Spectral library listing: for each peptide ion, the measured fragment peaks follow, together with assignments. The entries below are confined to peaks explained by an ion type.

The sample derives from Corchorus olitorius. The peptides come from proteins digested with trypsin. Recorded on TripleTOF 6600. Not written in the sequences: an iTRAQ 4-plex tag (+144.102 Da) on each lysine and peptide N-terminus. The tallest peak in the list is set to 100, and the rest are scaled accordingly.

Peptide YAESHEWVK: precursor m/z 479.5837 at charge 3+
110.069 100 imm(H)
136.075 6 imm(Y)
159.093 4 imm(W)
291.218 25 y1
308.180 4 b1
379.204 3 b2
390.284 11 y2
465.267 2 y6(2+)
508.253 10 b3
576.367 2 y3
577.272 9 b4-18
595.281 10 b4
704.346 2 a5
705.420 3 y4
732.365 3 b5
ID confidence: 99%